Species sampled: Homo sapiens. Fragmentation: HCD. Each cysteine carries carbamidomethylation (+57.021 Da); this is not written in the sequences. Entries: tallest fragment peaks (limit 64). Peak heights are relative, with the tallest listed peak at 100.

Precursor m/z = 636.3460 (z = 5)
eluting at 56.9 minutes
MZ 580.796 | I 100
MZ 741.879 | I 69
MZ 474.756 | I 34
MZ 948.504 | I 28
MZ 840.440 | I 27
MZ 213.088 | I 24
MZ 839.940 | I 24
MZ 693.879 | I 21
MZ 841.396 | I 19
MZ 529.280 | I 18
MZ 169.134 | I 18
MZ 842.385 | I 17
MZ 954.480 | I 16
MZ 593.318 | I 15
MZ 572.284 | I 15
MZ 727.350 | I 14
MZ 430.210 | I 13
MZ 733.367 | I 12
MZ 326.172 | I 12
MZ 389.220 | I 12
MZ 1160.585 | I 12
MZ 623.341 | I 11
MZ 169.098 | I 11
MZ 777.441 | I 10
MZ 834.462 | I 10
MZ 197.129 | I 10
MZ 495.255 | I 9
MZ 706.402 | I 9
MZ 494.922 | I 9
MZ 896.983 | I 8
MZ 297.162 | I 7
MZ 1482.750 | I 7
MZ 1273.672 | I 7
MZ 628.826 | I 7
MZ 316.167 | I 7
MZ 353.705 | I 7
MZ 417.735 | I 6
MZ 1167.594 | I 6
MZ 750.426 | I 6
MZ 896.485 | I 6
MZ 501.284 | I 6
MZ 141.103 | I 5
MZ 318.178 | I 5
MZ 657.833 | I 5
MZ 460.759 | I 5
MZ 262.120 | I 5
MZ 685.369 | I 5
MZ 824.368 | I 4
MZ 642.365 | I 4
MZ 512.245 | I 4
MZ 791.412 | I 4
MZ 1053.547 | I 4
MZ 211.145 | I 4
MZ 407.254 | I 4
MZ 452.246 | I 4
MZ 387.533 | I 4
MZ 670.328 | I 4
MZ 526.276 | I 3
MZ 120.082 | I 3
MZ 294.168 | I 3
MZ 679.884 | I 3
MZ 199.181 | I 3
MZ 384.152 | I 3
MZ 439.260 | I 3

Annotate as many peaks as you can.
{"120.08": "Imm-F", "141.10": "int(PA-CO)", "169.10": "int(PA)", "169.13": "int(PV-CO)", "197.13": "int(PV)", "211.15": "int(LP)", "213.09": "int(PD)", "262.12": "int(FN)", "294.17": "b2", "297.16": "b5++", "316.17": "int(PAF)", "318.18": "y3", "326.17": "int(PDL)", "353.71": "b6++", "384.15": "int(GNPD)", "387.53": "b11+++", "389.22": "y4", "407.25": "b3", "417.74": "b8++", "430.21": "int(PAFN)", "439.26": "int(PDLI)", "474.76": "b9++", "494.92": "y15+++", "495.26": "y15+++ 13C", "526.28": "y5", "529.28": "int(PAFNV)", "572.28": "b11-NH3++", "580.80": "b11++", "593.32": "b5", "628.83": "b12-NH3++", "642.37": "int(PAFNVI)", "657.83": "y13++", "670.33": "y7", "685.37": "b13-NH3++", "693.88": "b13++", "706.40": "b6", "727.35": "y8", "733.37": "y15-NH3++", "741.88": "y15++", "750.43": "b14++", "777.44": "b7", "791.41": "y16++", "824.37": "y9-NH3", "834.46": "b8", "839.94": "y17++", "840.44": "y17++ 13C", "841.40": "y9", "896.49": "y18++", "896.98": "y18++ 13C", "948.50": "b9", "954.48": "y10", "1053.55": "y11", "1160.59": "b11", "1167.59": "y12", "1273.67": "b12", "1482.75": "y15"}

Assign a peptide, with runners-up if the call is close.
RHIADLAGNPDLILPVPAFNVINGGSHAGNK, 99%

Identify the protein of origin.
Beta-enolase (ENO3, P13929), residues 132 to 162.

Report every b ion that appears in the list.
b2, b3, b5, b6, b7, b8, b9, b11, b12, b13 and b14.